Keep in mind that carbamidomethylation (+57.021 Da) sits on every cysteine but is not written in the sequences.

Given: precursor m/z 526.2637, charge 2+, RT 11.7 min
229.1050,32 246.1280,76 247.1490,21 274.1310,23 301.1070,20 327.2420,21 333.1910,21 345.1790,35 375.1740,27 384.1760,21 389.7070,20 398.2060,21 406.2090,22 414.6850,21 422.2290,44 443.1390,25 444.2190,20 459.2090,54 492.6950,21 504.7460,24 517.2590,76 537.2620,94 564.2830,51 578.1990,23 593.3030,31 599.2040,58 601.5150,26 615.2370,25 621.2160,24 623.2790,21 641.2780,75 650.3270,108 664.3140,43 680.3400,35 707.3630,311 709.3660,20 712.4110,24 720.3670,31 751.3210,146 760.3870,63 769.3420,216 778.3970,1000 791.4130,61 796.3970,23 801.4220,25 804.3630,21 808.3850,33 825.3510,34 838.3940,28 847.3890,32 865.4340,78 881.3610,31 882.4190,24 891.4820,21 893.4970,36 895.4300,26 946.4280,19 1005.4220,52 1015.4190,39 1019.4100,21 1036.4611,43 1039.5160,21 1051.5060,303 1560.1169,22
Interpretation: CIAGIDSSTK (99%)
Modifications: only the fixed ones; Explained intensity: 47%; Backbone bonds with an ion: 7 of 9; Neutral mass: 1050.513 Da; Order not fixed by the main ion series: T9-K10
Matched peaks: a2 (246.1280) | y7-H2O²⁺ (345.1790) | b4-H2O (384.1760) | y8²⁺ (389.7070) | y4 (422.2290) | parent-H2O²⁺ (517.2590) | y5 (537.2620) | y6 (650.3270) | y7 (707.3630) | y8-H2O (760.3870) | y8 (778.3970) | b8 (804.3630) | y9 (891.4820)

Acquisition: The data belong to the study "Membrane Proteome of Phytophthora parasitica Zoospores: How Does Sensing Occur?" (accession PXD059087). Sample source (organism): Phytophthora nicotianae. Flagella and cell bodies separated, membrane proteins enriched (Mem-PER kit), SDS-PAGE gel bands trypsin-digested, C18 desalted; nanoElute C18 Aurora column, timsTOF Pro, positive DDA-PASEF, PEAKS label-free quantification. Experimental condition: material: zoospore flagella membrane fraction; time: zoospore stage; medium: V8 liquid medium, then 2% water agar for 7 days, zoospores released in water; extract: membrane-enriched (Mem-PER), SDS-PAGE gel band in-gel tryptic digest. The proteins were cleaved with trypsin. The mass spectrometer was timsTOF Pro.